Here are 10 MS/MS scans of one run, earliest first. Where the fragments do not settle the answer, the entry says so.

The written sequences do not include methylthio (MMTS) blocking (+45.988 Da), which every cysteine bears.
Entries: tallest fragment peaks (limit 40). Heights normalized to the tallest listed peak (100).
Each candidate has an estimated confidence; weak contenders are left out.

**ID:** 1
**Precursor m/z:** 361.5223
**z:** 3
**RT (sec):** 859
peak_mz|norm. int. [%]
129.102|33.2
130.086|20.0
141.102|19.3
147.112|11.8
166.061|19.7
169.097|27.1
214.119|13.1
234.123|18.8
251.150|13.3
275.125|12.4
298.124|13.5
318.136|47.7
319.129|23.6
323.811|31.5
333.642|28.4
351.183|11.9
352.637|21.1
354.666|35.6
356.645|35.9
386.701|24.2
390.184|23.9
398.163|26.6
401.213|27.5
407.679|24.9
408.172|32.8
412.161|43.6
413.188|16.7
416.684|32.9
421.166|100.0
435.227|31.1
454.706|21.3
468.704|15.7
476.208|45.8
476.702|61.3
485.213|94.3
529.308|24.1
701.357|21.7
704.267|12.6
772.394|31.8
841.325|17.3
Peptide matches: {"VNPAGDKPER": "firm, 99%"}
Protein: RRM domain-containing protein (Mp_3g24820, A0AAF6B4H0)
Taxon: Marchantia polymorpha
Neutral mass: 1081.545 Da
Fragment annotation:
ion	m/z
y3	401.213
y4	529.308
y6	701.357
y6++	351.183
y7	772.394
y7++	386.701
y8++	435.227
b2	214.119

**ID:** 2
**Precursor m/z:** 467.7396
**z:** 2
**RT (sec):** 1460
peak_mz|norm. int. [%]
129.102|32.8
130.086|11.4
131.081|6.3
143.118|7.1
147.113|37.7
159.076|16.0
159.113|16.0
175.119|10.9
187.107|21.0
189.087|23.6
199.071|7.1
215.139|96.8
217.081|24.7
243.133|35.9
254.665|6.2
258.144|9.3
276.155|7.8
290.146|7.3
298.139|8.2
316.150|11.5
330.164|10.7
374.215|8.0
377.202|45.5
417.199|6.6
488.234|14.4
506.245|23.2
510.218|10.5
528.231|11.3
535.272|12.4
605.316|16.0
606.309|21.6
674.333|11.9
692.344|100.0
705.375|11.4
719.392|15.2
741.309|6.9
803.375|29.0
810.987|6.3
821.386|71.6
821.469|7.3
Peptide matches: {"IESVETEK": "firm, 99%"}
Protein: C2 domain-containing protein (AXG93_879s1070, A0A176WS12)
Taxon: Marchantia polymorpha
Neutral mass: 933.465 Da
Fragment annotation:
ion	m/z
y1	147.113
y2	276.155
y3	377.202
y4	506.245
y5	605.316
y6	692.344
y7	821.386
b2	243.133
b3	330.164
y1-H2O	129.102
y1-NH3	130.086
y2-H2O	258.144
y4-H2O	488.234
y6-H2O	674.333
y7-H2O	803.375
a2	215.139
SV-CO internal	159.113
SV internal	187.107
ES-CO internal	189.087
ES-H2O internal	199.071
ES internal	217.081
ESV-H2O internal	298.139
ESV internal	316.150
SVET internal	417.199

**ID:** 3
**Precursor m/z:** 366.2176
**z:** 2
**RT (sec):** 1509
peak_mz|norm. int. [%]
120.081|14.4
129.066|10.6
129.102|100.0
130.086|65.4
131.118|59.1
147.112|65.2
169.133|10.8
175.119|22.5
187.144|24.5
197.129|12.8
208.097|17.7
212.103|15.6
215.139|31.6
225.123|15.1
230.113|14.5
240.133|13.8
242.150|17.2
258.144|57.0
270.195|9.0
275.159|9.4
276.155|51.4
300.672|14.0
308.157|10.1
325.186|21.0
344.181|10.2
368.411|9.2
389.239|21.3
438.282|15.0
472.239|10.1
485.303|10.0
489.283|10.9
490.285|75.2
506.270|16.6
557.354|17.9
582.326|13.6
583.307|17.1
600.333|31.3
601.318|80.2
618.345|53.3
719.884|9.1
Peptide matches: unknown
Neutral mass: 730.421 Da

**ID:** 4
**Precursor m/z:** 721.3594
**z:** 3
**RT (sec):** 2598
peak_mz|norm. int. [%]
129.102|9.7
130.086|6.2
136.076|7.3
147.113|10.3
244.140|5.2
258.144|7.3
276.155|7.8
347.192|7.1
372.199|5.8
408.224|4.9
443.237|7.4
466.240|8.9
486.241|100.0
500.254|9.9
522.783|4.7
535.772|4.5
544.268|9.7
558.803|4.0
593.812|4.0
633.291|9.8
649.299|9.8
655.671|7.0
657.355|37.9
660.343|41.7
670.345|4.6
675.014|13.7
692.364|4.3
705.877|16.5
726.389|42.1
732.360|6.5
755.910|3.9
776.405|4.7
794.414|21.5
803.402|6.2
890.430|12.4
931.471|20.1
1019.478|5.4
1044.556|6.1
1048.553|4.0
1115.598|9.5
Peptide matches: unidentified
Neutral mass: 2161.056 Da

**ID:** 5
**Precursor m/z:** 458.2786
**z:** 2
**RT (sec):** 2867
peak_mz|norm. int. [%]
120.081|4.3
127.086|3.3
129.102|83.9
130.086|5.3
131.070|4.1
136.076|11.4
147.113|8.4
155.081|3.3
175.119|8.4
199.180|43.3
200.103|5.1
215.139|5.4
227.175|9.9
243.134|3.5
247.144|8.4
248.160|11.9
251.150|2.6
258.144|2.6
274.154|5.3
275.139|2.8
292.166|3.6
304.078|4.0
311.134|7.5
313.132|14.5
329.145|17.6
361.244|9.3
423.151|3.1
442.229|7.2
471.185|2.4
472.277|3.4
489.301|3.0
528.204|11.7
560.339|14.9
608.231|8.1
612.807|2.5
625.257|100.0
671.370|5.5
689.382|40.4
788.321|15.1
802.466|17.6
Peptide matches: {"LLEAQITK": "firm, 99%"}
Neutral mass: 914.543 Da
Fragment annotation:
ion	m/z
y1	147.113
y2	248.160
y3	361.244
y4	489.301
y5	560.339
y6	689.382
y7	802.466
b2	227.175
y1-H2O	129.102
y1-NH3	130.086
y4-NH3	472.277
y6-H2O	671.370
a2	199.180
EAQ-H2O internal	311.134
EAQ internal	329.145
LEAQ internal	442.229
Probable co-eluting peptide: KYPGCFR [z=2] - y1 175.119, b2 292.166, y3 471.185, y4 528.204, y5 625.257, y6 788.321

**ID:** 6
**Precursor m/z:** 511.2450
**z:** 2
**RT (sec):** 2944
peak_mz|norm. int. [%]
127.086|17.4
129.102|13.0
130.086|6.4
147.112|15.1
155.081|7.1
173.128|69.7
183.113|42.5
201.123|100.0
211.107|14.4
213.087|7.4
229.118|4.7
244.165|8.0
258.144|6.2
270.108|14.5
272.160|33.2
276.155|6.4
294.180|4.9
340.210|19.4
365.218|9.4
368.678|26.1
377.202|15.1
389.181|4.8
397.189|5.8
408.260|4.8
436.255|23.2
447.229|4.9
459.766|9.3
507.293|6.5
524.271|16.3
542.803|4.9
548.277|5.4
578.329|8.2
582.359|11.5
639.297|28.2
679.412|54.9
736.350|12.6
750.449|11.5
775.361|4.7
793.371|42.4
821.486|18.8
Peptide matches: {"EVGPDFTEK": "firm, 99%"}
Neutral mass: 1020.475 Da
Fragment annotation:
ion	m/z
y1	147.112
y2	276.155
y3	377.202
y4	524.271
y5	639.297
y6	736.350
y6++	368.678
y7	793.371
y7++	397.189
b2	229.118
y1-H2O	129.102
y1-NH3	130.086
y7-H2O	775.361
b2-H2O	211.107
a2	201.123
a3	258.144
GP-CO internal	127.086
GP internal	155.081
PD internal	213.087
GPD internal	270.108

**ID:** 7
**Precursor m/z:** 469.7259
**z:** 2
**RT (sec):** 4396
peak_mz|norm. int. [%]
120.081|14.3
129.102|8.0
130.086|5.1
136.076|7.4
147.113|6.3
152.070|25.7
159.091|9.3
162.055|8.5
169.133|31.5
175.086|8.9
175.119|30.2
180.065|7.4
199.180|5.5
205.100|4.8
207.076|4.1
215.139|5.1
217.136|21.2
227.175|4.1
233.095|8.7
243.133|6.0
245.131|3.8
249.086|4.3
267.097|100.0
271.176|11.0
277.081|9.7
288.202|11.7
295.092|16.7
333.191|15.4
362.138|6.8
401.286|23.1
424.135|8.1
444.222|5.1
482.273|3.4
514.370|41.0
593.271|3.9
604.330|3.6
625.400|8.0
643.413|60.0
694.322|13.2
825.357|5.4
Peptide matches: {"LMTMEWK": "good, 90%"}
Protein: Methylcrotonoyl-CoA carboxylase subunit alpha, mitochondrial (AXG93_3437s1140, A0A176W0T2)
Taxon: Marchantia polymorpha
Neutral mass: 937.437 Da
Fragment annotation:
ion	m/z
y1	147.113
y2	333.191
y4	593.271
y5	694.322
y6	825.357
b2	245.131
y1-H2O	129.102
y1-NH3	130.086
y3-H2O	444.222
a2	217.136
immonium W	159.091

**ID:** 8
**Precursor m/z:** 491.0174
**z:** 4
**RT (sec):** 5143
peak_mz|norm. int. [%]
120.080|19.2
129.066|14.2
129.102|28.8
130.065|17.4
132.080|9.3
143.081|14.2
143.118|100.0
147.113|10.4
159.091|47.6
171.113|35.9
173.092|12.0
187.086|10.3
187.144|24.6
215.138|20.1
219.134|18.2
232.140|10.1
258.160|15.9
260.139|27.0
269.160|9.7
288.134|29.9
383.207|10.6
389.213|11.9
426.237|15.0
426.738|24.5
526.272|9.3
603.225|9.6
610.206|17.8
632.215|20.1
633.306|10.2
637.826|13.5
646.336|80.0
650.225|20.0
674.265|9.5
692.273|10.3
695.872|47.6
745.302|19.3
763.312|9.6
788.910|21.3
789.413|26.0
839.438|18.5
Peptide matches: {"AVITWVPRPGQMVHNQK": "firm, 99%"}
Neutral mass: 1960.040 Da
Fragment annotation:
ion	m/z
y1	147.113
y3	389.213
y4	526.272
y11++	646.336
y12++	695.872
y13++	788.910
y14++	839.438
b2	171.113
y1-H2O	129.102
y11-NH3++	637.826
a2	143.118
IT-CO internal	187.144
IT internal	215.138
TW-CO internal	260.139
TW internal	288.134
WVP internal	383.207
immonium W	159.091
y13++ M+1	789.413

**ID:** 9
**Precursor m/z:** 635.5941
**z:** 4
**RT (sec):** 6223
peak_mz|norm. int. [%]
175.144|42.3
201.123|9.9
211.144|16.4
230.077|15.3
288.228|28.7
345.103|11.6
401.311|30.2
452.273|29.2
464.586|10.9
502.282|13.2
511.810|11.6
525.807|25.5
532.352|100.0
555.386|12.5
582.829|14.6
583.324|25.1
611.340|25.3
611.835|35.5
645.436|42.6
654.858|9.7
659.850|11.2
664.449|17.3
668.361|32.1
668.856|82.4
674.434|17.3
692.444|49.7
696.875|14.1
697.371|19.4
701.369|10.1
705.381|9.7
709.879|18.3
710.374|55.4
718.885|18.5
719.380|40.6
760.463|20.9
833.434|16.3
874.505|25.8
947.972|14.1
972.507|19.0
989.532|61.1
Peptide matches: unassigned
Neutral mass: 2538.347 Da

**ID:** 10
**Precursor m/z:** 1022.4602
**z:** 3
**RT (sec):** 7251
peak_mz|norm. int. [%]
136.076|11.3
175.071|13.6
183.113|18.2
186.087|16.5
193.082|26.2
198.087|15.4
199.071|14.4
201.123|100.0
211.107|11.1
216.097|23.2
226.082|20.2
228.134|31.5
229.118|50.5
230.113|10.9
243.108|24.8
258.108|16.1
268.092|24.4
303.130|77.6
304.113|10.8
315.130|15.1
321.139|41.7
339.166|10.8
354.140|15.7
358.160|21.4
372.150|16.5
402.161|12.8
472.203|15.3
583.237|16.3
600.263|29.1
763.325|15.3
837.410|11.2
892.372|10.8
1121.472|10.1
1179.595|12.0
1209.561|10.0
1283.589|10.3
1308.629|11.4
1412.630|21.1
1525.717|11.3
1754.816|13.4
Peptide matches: no confident match
Neutral mass: 3064.359 Da

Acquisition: The sample was obtained from Marchantia polymorpha. Peptides were generated by digestion with trypsin. Instrument and fragmentation method: Orbitrap Exploris 480, HCD.